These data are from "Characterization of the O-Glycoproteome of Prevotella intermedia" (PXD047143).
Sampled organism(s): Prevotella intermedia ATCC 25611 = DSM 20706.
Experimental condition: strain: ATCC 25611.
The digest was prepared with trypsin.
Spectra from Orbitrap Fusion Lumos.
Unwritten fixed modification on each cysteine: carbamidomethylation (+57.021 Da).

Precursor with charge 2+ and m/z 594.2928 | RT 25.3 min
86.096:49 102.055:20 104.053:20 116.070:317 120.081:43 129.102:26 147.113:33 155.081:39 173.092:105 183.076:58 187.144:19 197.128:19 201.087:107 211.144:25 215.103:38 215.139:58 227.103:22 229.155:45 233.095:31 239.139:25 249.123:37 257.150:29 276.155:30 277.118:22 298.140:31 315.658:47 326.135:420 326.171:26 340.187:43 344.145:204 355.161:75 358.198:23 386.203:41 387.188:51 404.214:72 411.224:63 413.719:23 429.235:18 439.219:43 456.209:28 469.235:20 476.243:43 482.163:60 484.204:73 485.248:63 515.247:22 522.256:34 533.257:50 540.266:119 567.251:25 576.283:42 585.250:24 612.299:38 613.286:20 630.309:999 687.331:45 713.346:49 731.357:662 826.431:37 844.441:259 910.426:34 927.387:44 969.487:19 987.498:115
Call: EAE[Methyl]LTPEQEK
Confidence: 90%
Monoisotopic mass: 1186.5717 Da; Mass error: -0.6 ppm; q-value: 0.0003; Residues the ladder does not order: E1-A2
Peak identities:
86.096 imm(L/I)
102.055 a1
129.102 y1-H2O
147.113 y1
173.092 a2
183.076 b2-H2O
187.144 LT-CO internal
197.128 LT-H2O internal
201.087 b2
215.103 AE[Methyl] internal
215.139 LT internal
227.103 PE internal
229.155 E[Methyl]L-CO internal
239.139 E[Methyl]L-H2O internal
257.150 E[Methyl]L internal
276.155 y2
315.658 y5^2+
326.135 b3-H2O
340.187 E[Methyl]LT-H2O internal
344.145 b3
355.161 PEQ internal
358.198 E[Methyl]LT internal
386.203 y3-H2O
387.188 y3-NH3
404.214 y3
413.719 y7-H2O^2+
429.235 AE[Methyl]LT internal
439.219 b4-H2O
456.209 TPEQ internal
484.204 PEQE internal
485.248 y8-H2O^2+
515.247 y4-H2O
533.257 y4
540.266 b5-H2O
612.299 y5-H2O
613.286 y5-NH3
630.309 y5
713.346 y6-H2O
731.357 y6
826.431 y7-H2O
844.441 y7
969.487 y8-H2O
987.498 y8